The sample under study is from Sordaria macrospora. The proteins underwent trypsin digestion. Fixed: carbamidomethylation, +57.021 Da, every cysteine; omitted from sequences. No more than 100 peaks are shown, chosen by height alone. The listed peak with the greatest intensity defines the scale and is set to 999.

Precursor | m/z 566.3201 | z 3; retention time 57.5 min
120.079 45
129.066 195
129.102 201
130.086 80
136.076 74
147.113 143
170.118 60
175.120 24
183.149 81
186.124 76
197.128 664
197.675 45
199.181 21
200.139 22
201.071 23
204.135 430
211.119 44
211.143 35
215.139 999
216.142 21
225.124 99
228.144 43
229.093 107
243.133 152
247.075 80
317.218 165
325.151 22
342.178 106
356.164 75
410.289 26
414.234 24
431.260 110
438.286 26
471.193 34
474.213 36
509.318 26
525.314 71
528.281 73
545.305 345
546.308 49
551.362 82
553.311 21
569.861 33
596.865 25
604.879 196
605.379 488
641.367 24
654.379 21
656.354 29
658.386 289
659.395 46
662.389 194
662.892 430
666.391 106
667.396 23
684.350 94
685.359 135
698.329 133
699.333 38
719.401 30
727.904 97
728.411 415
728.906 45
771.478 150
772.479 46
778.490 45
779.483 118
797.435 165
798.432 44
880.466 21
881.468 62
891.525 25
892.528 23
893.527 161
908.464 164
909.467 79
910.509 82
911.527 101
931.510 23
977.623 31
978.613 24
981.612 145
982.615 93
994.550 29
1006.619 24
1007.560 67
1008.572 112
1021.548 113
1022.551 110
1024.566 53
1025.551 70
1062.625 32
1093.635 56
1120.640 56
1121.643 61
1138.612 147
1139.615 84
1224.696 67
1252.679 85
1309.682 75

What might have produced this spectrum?
EIMDARPILINNLGK (prob. 99%)

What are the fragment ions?
147.113 [y1], 204.135 [y2], 317.218 [y3], 431.260 [y4], 545.305 [y5], 658.386 [y6], 771.478 [y7], 981.612 [y9], 604.879 [y11^2+], 662.389 [y12^2+], 727.904 [y13^2+], 243.133 [b2], 129.102 [y1-18], 130.086 [y1-17], 186.124 [y2-18], 414.234 [y4-17], 528.281 [y5-17], 641.367 [y6-17], 719.401 [y13-17^2+], 225.124 [b2-18], 356.164 [b3-18], 471.193 [b4-18], 698.329 [b6-18], 908.464 [b8-18], 1021.548 [b9-18], 215.139 [a2], 183.149 [int. PI-28], 211.143 [int. PI], 228.144 [int. AR], 229.093 [int. NN], 247.075 [int. MD], 342.178 [int. INN], 438.286 [int. ARPI], 474.213 [int. MDAR], 216.142 [a2 isotope], 546.308 [y5 isotope], 659.395 [y6 isotope], 699.333 [b6-18 isotope], 772.479 [y7 isotope], 909.467 [b8-18 isotope], 982.615 [y9 isotope], 1022.551 [b9-18 isotope]

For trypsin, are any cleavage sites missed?
No, none.

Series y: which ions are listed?
y1, y2, y3, y4, y5, y6, y7, y9, y11, y12 and y13.

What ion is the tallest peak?
The ion at m/z 215.139 is a2, corresponding to the first 2 residues (EI), charge 1+, minus CO.